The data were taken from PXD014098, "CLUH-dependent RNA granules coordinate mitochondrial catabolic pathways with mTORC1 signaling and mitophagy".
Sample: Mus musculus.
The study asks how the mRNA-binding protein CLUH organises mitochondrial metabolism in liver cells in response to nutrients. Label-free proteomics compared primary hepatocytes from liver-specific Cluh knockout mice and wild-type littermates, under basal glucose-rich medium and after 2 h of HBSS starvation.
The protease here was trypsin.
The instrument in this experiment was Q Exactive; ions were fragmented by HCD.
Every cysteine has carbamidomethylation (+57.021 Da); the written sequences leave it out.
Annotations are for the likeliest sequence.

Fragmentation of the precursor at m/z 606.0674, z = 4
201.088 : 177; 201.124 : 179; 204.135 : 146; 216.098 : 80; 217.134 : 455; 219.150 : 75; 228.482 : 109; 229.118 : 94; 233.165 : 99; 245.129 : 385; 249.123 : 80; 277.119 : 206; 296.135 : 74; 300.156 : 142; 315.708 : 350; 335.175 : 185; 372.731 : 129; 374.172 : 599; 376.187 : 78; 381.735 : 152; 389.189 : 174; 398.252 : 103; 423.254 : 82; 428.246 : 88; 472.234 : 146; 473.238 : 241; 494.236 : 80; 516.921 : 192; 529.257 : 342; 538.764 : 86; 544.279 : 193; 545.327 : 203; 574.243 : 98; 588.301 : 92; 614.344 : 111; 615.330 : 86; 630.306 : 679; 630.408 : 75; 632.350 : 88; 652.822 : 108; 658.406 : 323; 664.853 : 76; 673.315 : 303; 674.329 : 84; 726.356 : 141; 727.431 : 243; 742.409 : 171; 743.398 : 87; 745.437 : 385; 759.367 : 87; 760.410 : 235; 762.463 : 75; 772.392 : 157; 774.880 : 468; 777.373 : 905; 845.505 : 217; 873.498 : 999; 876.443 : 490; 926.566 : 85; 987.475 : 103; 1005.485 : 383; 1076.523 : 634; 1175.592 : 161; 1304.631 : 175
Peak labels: y2 +GK (204.135) | y3 +M (335.175) | y4 +H (472.234) | y5 +G (529.257) | y6 +T (630.306) | y7 +F (777.373) | y7²⁺ (389.189) | y8 +V (876.443) | y9 +E (1005.485) | y10 +A (1076.523) | y10²⁺ (538.764) | y11 +V (1175.592) | y11²⁺ (588.301) | y12 +Q(+0.98) (1304.631) | y12²⁺ (652.822) | y13²⁺ +F (726.356) | y14²⁺ +P (774.880) | y14³⁺ (516.921) | b3 +IQR (398.252) | b4 +F (545.327) | b5 +L (658.406) | b6 +S (745.437) | b7 +Q (873.498) | y7-H2O (759.367) | y9-H2O (987.475) | y9-H2O²⁺ (494.236) | b6-H2O (727.431) | b7-H2O²⁺ (428.246) | b11-NH3²⁺ (664.853) | a5 (630.408) | a7 (845.505) | AE internal (201.088) | LS internal (201.124) | SQ internal (216.098) | PF-CO internal (217.134) | Q(+0.98)V internal (229.118) | PF internal (245.129) | FT internal (249.123) | FQ(+0.98) internal (277.119) | TGH internal (296.135) | Q(+0.98)VA internal (300.156) | PFQ(+0.98) internal (374.172) | FQ(+0.98)V internal (376.187) | PFQ(+0.98)V internal (473.238) | PFQ(+0.98)VA internal (544.279)
Sequence: IQRFLSQPFQ(+0.98)VAEVFTGHMGK (99%)
PTMs: deamidation on Q10 | Precursor mass error: +3.9 ppm | Share of listed intensity explained: 82% | Protein: ATP synthase F(1) complex catalytic subunit beta, mitochondrial (Atp5f1b, P56480) | Position in protein: 460-480 | Protein's organism: Mus musculus | Order not fixed by the main ion series: I1-R3, G20-K21